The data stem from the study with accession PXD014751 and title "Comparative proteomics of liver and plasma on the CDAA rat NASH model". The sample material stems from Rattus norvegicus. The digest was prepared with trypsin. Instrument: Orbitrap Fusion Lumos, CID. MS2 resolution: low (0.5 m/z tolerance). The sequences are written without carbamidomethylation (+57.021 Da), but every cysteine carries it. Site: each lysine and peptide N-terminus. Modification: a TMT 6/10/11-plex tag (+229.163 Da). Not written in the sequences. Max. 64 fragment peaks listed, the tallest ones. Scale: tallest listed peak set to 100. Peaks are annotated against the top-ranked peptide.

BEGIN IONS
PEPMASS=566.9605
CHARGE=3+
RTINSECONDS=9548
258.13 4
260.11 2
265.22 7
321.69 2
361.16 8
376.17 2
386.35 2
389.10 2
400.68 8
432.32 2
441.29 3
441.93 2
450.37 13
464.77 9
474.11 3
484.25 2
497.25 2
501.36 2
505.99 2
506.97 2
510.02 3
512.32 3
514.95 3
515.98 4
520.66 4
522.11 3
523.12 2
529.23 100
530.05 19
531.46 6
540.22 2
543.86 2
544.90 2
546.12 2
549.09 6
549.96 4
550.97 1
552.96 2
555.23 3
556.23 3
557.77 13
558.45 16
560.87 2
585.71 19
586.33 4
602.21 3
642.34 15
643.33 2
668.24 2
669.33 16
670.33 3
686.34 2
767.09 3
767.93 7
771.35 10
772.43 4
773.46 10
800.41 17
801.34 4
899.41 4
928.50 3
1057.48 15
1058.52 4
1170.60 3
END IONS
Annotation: [(529.23, "y4"), (265.22, "y4++"), (642.34, "y5 +L"), (321.69, "y5++"), (771.35, "y6 +E"), (899.41, "y7 +Q"), (450.37, "y7++"), (669.33, "b3 +YYL"), (800.41, "b4 +M"), (928.50, "b5 +Q"), (464.77, "b5++"), (1057.48, "b6 +E"), (1170.60, "b7 +L"), (585.71, "b7++"), (530.05, "y4 isotope"), (643.33, "y5 isotope"), (670.33, "b3 isotope"), (801.34, "b4 isotope"), (1058.52, "b6 isotope")]
Call: YYLMQELPQER (confident)
Mods: only the fixed ones | Chemical formula: C74[13C]4H120N17[15N]O22S | Monoisotopic mass: 1697.8650 Da | Share of listed intensity explained: 61% | Cleavages seen: 5 of 10 | Stretches of unproven order: Y1-L3, P8-R11